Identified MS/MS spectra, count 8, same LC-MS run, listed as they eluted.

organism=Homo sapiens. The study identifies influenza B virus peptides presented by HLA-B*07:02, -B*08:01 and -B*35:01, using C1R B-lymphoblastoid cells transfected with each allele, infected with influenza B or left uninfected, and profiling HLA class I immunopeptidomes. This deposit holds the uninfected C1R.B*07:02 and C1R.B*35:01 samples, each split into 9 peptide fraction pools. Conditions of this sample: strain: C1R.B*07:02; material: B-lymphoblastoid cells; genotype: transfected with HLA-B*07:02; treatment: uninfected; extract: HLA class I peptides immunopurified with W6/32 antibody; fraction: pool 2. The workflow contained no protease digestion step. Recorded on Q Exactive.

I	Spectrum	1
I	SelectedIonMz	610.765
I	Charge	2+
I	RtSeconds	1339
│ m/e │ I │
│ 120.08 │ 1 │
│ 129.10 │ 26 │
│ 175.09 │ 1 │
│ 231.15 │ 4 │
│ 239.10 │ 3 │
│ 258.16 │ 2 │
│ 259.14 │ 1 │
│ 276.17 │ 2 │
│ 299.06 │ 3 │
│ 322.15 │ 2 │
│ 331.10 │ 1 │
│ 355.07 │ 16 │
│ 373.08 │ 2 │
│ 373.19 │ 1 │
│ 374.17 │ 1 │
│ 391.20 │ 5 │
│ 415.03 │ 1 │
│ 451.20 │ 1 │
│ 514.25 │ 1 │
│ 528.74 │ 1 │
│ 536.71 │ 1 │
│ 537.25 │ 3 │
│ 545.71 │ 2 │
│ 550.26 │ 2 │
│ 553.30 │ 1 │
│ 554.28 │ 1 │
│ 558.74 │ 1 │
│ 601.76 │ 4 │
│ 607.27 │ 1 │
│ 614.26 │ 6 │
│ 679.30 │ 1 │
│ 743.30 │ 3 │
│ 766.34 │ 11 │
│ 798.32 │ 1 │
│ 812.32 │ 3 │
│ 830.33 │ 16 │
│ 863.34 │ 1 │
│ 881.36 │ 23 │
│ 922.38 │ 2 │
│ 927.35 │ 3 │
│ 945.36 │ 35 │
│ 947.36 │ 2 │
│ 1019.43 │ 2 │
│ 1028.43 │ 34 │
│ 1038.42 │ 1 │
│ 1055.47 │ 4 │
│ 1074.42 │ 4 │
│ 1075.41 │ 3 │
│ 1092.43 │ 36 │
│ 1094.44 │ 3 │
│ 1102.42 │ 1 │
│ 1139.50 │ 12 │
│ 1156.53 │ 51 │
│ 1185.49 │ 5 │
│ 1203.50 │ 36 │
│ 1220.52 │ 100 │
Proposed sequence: KFDSEYERM[+15.9949]
Confidence in the match: 99%
Other candidates: -
Calculated monoisotopic mass: 1219.5179 Da
Fragment matches: 120.08 [F immonium], 258.16 [b2-H2O], 259.14 [b2-NH3], 276.17 [b2], 322.15 [y2], 373.19 [b3-H2O], 374.17 [b3-NH3], 391.20 [b3], 451.20 [y3], 550.26 [y4-CH4SO], 601.76 [precursor-H2O^2], 607.27 [b5], 614.26 [y4], 679.30 [y5-CH4SO], 743.30 [y5], 766.34 [y6-CH4SO], 812.32 [y6-H2O], 830.33 [y6], 881.36 [b7-H2O], 927.35 [y7-H2O], 945.36 [y7], 1028.43 [y8-CH4SO], 1055.47 [b8], 1074.42 [y8-H2O], 1075.41 [y8-NH3], 1092.43 [y8], 1220.52 [precursor]

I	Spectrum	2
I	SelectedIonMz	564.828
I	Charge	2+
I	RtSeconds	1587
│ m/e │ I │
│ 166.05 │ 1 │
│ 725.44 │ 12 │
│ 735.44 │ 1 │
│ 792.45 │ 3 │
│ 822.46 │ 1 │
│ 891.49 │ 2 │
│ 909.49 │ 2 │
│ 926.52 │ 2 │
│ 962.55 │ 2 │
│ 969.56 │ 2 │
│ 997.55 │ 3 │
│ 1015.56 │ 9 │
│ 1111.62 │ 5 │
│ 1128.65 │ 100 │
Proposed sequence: RVRVVDNSAL
Confidence in the match: 90%
Other candidates: -
Calculated monoisotopic mass: 1127.6411 Da
Fragment matches: 725.44 [b6], 822.46 [b7-NH3], 909.49 [b8-NH3], 926.52 [b8], 969.56 [a9], 997.55 [b9], 1128.65 [precursor]

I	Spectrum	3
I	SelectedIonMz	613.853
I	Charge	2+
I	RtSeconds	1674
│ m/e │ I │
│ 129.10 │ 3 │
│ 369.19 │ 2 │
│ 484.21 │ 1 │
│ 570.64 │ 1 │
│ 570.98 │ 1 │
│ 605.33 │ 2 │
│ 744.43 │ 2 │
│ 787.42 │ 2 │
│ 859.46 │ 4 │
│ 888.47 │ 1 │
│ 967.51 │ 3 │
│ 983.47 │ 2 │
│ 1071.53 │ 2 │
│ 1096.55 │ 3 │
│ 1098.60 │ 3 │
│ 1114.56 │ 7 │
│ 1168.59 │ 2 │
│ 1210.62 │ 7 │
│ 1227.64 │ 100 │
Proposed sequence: KPITPETAEKL
Confidence in the match: 90%
Other candidates: -
Calculated monoisotopic mass: 1225.6918 Da
Fragment matches: 787.42 [y7], 888.47 [y8], 967.51 [b9], 1098.60 [y10]
Likely also present: RPDDRSQGAII/2 at m/z 614.33, with 369.19 [b3], 484.21 [b4], 744.43 [y7], 859.46 [y8], 983.47 [b9], 1096.55 [b10]

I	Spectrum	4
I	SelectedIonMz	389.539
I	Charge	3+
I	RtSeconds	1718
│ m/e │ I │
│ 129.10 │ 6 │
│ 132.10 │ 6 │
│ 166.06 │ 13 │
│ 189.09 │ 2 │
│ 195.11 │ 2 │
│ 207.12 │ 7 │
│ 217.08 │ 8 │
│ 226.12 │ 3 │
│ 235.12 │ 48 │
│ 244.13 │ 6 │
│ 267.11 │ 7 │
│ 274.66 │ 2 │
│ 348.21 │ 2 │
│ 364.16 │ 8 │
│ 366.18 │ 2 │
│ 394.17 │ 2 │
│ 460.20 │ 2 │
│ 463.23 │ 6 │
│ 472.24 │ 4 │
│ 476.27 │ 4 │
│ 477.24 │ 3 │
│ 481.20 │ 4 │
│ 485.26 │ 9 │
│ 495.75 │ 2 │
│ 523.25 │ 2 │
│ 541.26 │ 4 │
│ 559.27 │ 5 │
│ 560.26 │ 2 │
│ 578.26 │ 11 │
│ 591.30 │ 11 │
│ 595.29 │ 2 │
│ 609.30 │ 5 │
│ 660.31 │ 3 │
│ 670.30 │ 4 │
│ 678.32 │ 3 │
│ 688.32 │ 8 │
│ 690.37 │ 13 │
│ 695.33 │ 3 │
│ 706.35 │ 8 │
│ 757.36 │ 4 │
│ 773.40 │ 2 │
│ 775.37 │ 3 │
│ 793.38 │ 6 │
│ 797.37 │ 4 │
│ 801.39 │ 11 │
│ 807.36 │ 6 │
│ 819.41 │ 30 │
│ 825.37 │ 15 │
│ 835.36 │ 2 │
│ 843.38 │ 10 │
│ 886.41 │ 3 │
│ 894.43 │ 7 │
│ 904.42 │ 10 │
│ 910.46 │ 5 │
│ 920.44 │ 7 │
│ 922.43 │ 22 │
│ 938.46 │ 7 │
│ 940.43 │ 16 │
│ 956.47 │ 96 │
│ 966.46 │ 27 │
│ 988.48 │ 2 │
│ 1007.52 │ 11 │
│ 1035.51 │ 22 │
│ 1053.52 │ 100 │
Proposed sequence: LPHEVDKSEL
Confidence in the match: 99%
Other candidates: -
Calculated monoisotopic mass: 1165.5979 Da
Fragment matches: 132.10 [y1], 189.09 [internal SE-CO], 207.12 [internal PH-CO], 217.08 [internal SE], 235.12 [internal PH], 244.13 [internal DK], 267.11 [internal HE], 364.16 [internal PHE], 366.18 [internal HEV], 460.20 [internal DKSE], 463.23 [internal PHEV], 472.24 [internal EVDK], 476.27 [y4], 477.24 [b4], 481.20 [internal HEVD], 578.26 [internal PHEVD], 591.30 [y5], 690.37 [y6], 706.35 [internal PHEVDK], 801.39 [y7-H2O], 819.41 [y7], 938.46 [y8-H2O], 956.47 [y8], 1007.52 [a9], 1035.51 [b9], 1053.52 [y9]

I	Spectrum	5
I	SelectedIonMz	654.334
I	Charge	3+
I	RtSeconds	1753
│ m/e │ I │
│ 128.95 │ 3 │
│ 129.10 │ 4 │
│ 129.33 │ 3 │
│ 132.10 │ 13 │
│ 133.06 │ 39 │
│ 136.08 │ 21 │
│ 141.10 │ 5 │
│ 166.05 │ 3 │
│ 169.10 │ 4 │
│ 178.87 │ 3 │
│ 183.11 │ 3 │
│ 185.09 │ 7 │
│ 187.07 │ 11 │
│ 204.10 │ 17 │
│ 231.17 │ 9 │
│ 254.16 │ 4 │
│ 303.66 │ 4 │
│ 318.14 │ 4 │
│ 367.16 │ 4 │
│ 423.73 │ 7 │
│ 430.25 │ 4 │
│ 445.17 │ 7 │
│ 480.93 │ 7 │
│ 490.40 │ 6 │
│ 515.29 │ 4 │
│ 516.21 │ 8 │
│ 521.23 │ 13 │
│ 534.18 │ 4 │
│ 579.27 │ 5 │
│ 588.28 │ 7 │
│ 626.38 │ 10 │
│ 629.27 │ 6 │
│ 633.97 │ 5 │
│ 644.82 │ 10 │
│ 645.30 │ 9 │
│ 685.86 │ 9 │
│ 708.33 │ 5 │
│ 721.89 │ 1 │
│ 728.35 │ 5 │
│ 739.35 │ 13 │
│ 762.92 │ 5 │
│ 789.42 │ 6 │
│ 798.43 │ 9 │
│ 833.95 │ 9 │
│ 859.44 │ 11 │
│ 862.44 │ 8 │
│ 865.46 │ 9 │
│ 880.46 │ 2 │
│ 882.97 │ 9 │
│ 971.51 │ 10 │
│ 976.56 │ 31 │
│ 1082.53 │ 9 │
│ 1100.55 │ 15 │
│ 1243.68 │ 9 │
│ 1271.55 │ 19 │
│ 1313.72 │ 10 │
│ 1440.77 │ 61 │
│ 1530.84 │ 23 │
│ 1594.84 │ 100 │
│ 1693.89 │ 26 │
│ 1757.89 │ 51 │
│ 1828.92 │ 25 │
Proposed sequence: APM[+15.9949]EAAKVRIQTQPGYAN
Confidence in the match: 90%
Other candidates: -
Calculated monoisotopic mass: 1959.9836 Da
Fragment matches: 133.06 [y1], 136.08 [Y immonium], 141.10 [a2], 169.10 [b2], 187.07 [y2-NH3], 204.10 [y2], 318.14 [internal PGY], 367.16 [y3], 445.17 [b4], 516.21 [b5], 521.23 [y5], 789.42 [b15-NH3^2], 1440.77 [b13], 1530.84 [b15-CH4SO], 1594.84 [b15], 1693.89 [b16-CH4SO], 1757.89 [b16], 1828.92 [b17]

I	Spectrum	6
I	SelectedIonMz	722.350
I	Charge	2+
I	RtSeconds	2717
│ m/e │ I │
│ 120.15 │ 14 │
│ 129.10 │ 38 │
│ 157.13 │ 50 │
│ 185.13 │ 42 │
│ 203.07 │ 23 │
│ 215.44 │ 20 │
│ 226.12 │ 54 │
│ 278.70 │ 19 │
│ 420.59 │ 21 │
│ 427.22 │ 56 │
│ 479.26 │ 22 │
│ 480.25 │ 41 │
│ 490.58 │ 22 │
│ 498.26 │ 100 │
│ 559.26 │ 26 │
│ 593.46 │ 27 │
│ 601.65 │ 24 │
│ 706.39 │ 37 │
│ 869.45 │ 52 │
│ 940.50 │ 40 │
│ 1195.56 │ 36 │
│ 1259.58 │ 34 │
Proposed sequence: IADGM[+15.9949]AYLNANKF
Confidence in the match: 90%
Other candidates: -
Calculated monoisotopic mass: 1442.6864 Da
Fragment matches: 157.13 [a2], 185.13 [b2], 479.26 [y4], 706.39 [y6], 869.45 [y7], 940.50 [y8], 1259.58 [y11]

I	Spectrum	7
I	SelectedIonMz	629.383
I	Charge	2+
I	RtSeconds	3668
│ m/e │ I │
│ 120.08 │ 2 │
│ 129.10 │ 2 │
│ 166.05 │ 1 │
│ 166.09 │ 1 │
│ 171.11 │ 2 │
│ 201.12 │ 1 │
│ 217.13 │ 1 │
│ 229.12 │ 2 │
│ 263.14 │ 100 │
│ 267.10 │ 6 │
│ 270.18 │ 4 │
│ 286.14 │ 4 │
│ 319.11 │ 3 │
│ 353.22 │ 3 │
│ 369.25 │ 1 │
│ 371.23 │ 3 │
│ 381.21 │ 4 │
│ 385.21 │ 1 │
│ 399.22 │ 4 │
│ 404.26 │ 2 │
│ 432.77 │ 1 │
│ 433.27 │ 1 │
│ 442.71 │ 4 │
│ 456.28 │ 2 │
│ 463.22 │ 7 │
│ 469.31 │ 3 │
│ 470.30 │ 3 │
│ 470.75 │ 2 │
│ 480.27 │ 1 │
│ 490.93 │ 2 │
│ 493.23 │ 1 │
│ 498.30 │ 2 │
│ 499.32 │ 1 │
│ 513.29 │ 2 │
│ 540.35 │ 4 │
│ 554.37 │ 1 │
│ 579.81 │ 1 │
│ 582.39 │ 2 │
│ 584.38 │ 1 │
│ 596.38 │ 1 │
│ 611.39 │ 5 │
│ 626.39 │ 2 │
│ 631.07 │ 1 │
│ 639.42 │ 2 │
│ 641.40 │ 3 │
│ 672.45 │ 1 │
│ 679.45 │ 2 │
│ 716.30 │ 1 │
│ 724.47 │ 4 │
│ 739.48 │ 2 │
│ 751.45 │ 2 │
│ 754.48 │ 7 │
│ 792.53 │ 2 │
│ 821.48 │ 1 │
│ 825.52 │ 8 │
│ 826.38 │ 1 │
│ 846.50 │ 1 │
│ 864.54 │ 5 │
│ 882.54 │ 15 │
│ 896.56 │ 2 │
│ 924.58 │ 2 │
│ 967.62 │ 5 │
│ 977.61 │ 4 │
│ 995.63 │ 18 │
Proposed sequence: VAAKVAALTGLPF
Confidence in the match: 99%
Other candidates: -
Calculated monoisotopic mass: 1256.7493 Da
Fragment matches: 120.08 [F immonium], 166.09 [y1], 171.11 [b2], 263.14 [y2], 353.22 [b4-NH3], 404.26 [b9-H2O^2], 432.77 [b10-H2O^2], 469.31 [b5], 540.35 [b6], 611.39 [b7], 724.47 [b8], 825.52 [b9], 864.54 [b10-H2O], 882.54 [b10], 977.61 [b11-H2O], 995.63 [b11]

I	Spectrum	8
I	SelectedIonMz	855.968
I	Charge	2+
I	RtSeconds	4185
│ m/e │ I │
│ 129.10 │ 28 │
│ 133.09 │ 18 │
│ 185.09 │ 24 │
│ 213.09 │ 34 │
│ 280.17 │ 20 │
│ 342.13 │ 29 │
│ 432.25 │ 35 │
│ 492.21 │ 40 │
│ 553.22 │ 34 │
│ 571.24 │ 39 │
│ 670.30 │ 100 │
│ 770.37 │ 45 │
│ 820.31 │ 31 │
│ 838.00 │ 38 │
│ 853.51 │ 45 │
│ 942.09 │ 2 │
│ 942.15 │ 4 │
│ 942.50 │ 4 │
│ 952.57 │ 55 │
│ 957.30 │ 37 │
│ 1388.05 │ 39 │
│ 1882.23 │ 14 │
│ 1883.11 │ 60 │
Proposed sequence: DPETQVVLINAVKDVA
Confidence in the match: 90%
Other candidates: -
Calculated monoisotopic mass: 1709.9200 Da
Fragment matches: 185.09 [a2], 213.09 [b2], 342.13 [b3], 432.25 [y4], 553.22 [b5-H2O], 571.24 [b5], 670.30 [b6]